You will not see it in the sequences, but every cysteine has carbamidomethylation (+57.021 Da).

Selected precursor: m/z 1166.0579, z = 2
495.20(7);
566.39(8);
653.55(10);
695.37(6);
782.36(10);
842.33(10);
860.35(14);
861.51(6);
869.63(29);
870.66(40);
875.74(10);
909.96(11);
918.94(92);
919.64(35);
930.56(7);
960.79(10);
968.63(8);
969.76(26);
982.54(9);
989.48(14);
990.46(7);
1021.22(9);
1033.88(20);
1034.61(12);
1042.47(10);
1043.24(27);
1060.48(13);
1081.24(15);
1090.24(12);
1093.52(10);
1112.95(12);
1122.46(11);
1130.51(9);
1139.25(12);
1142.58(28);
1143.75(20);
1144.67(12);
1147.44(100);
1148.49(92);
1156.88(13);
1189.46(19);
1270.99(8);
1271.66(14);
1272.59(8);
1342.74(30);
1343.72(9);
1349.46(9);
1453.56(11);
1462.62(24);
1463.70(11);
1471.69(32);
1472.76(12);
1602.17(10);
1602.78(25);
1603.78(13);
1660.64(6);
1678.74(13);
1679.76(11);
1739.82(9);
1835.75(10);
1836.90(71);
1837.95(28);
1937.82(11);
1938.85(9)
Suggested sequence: FVFTPHMEAECLSESTALQK[Label:13C(6)] (0.99)
Theoretical neutral mass: 2330.1018 Da; Backbone bonds with an ion: 14 of 19; Protein match: Fatty acid synthase (Fasn, P19096); Species: Mus musculus; Neutral mass: 2330.101 Da; Order taken from the database: F1-V2, F3-T4, T16-Q19
What each peak is: 495.20 (b4), 566.39 (y5), 653.55 (y6), 782.36 (y7), 842.33 (b7-H2O), 860.35 (b7), 861.51 (b7 M+1), 870.66 (y15++), 909.96 (y16-H2O++), 918.94 (y16++), 969.76 (y17++ or b17++), 982.54 (y9), 989.48 (b8), 990.46 (b8 M+1), 1042.47 (b9-H2O), 1043.24 (y18++), 1060.48 (b9), 1090.24 (b19++), 1142.58 (y10), 1143.75 (y10 M+1), 1156.88 (prec-H2O++), 1189.46 (b10), 1271.66 (y11), 1272.59 (y11 M+1), 1342.74 (y12), 1343.72 (y12 M+1), 1349.46 (b11), 1462.62 (b12), 1463.70 (b12 M+1), 1471.69 (y13), 1472.76 (y13 M+1), 1602.78 (y14), 1603.78 (y14 M+1), 1660.64 (b14-H2O), 1678.74 (b14), 1679.76 (b14 M+1), 1739.82 (y15), 1836.90 (y16), 1837.95 (y16 M+1), 1937.82 (b17 or y17)

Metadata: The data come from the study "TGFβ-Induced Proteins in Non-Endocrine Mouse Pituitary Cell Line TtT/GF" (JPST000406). The sample originates from Mus musculus. Recorded for this sample: strain: TtT/GF; material: cultured cells; silac mix: vehicle (light) and SB431542 TGFβ receptor I inhibitor (heavy); fraction: fraction 5. Digestion of the proteins employed trypsin. Instrument: LTQ Orbitrap. Fragment m/z values are accurate only to about 0.5.